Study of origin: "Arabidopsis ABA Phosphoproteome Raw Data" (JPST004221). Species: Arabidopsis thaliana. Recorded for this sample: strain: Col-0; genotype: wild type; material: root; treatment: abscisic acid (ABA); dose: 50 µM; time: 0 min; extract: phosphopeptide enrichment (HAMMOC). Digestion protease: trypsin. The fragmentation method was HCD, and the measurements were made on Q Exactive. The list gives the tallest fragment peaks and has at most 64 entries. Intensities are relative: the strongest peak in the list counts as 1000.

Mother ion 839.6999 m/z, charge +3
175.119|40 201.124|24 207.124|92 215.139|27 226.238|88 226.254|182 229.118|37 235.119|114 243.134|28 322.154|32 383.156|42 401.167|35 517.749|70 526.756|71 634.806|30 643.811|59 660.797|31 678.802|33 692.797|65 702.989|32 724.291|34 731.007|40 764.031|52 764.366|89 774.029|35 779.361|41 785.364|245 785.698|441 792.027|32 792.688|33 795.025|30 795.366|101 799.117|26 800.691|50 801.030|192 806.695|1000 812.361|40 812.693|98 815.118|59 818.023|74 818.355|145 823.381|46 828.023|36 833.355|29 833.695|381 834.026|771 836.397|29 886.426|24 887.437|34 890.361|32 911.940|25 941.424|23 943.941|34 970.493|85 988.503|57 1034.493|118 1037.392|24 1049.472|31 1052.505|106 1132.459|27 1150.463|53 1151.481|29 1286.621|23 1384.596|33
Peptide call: QTTS(+79.97)MDKDMIPHPTSGSTLSM(+15.99)R, doubtful, 35%; else QT(+79.97)TSMDKDMIPHPTSGSTLSM(+15.99)R, doubtful, 20%; else QTT(+79.97)SMDKDMIPHPTSGSTLSM(+15.99)R, doubtful, 15%; else QTTSMDKDMIPHPTSGS(+79.97)TLSM(+15.99)R, doubtful, 5%; else something else, doubtful, 25%
Too few site-determining ions to place the modification firmly.
Annotation, assuming the first:
175.119 y1
322.154 y2
1052.505 y10
526.756 y10 2+
1286.621 y12
643.811 y12 2+
823.381 y15 2+
887.437 y16 2+
836.397 y8-H2O
988.503 y10-CH4SO
1034.493 y10-H2O
517.749 y10-H2O 2+
634.806 y12-H2O 2+
724.291 b12-H2O 2+
833.695 precursor-H2O 3+
834.026 precursor-NH3 3+